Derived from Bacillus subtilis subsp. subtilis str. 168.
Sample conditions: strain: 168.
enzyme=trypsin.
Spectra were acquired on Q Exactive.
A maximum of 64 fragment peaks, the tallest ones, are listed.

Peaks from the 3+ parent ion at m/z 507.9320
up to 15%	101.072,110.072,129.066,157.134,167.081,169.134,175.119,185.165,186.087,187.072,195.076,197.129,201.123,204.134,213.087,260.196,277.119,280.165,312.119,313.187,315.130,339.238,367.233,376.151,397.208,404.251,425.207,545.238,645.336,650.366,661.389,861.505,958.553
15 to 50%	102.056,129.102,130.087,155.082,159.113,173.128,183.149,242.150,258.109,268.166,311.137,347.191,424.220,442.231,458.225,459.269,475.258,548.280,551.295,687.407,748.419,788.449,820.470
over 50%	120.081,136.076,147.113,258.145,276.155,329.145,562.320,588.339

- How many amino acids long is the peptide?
  The peptide has 13 residues.

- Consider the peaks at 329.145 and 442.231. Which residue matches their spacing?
  The residue matching the gap of 113.086 is leucine or isoleucine (L/I), residue mass 113.084.

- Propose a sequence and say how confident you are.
  QEAIYETVLQAEK (99%)

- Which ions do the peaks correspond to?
  101.072  a(1)
102.056  imm. E
129.102  y(1)-H2O
130.087  y(1)-NH3
136.076  imm. Y
147.113  y(1)
173.128  internal TV-CO
201.123  internal TV
242.150  internal LQ
258.109  b(2)
258.145  y(2)-H2O
276.155  y(2)
311.137  b(3)-H2O
312.119  b(3)-NH3
313.187  internal LQA
329.145  b(3)
347.191  y(3)
424.220  b(4)-H2O
425.207  b(4)-NH3
442.231  b(4)
458.225  y(4)-NH3
475.258  y(4)
588.339  y(5)
687.407  y(6)
788.449  y(7)